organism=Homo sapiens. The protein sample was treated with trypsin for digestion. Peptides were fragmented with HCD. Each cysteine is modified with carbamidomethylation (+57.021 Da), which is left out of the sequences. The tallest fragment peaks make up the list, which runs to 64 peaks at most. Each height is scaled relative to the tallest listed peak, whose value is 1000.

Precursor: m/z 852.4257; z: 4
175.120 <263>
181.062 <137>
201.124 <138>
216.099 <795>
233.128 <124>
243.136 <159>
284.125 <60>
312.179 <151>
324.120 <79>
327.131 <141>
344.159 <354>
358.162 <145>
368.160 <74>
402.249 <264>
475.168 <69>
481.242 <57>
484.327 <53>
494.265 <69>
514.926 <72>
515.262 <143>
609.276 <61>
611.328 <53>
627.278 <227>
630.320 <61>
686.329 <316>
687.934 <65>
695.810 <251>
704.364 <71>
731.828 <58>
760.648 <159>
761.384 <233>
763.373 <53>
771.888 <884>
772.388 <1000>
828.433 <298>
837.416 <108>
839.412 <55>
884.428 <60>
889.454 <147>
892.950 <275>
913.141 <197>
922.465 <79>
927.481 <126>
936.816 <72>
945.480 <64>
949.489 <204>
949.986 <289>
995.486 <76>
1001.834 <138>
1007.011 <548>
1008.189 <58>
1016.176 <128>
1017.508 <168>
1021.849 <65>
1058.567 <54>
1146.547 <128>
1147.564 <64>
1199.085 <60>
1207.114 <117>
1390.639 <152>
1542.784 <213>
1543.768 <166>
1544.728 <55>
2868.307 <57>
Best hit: SQQPDAPLGTGAN(+0.98)RDLELPWLEQQGPASHHR [0.95]
Precursor error: +8.4 ppm
Intensity explained: 67%
Organism: Homo sapiens
Fragment ions:
175.120 <263> [y(1)]
181.062 <137> [?]
201.124 <138> [?]
216.099 <795> [b(2)]
233.128 <124> [?]
243.136 <159> [int(LE)]
284.125 <60> [int(PDA)]
312.179 <151> [y(2)]
324.120 <79> [?]
327.131 <141> [b(3)-NH3]
344.159 <354> [b(3)]
358.162 <145> [int(DLE)]
368.160 <74> [?]
402.249 <264> [?]
475.168 <69> [?]
481.242 <57> [?]
484.327 <53> [?]
494.265 <69> [int(PDAPL)]
514.926 <72> [y(13)^3]
515.262 <143> [?]
609.276 <61> [?]
611.328 <53> [?]
627.278 <227> [b(6)]
630.320 <61> [y(11)^2]
686.329 <316> [?]
687.934 <65> [?]
695.810 <251> [?]
704.364 <71> [y(6)]
731.828 <58> [?]
760.648 <159> [?]
761.384 <233> [y(7)]
763.373 <53> [y(13)-NH3^2]
771.888 <884> [y(13)^2]
772.388 <1000> [y(13)^2 isotope]
828.433 <298> [y(14)^2]
837.416 <108> [b(8)]
839.412 <55> [?]
884.428 <60> [y(15)-NH3^2]
889.454 <147> [y(8)]
892.950 <275> [y(15)^2]
913.141 <197> [?]
922.465 <79> [?]
927.481 <126> [y(25)^3]
936.816 <72> [?]
945.480 <64> [?]
949.489 <204> [y(16)^2]
949.986 <289> [y(16)^2 isotope]
995.486 <76> [b(10)]
1001.834 <138> [?]
1007.011 <548> [y(17)^2]
1008.189 <58> [?]
1016.176 <128> [?]
1017.508 <168> [y(9)]
1021.849 <65> [y(28)^3]
1058.567 <54> [?]
1146.547 <128> [y(10)]
1147.564 <64> [?]
1199.085 <60> [?]
1207.114 <117> [?]
1390.639 <152> [?]
1542.784 <213> [y(13)]
1543.768 <166> [?]
1544.728 <55> [?]
2868.307 <57> [?]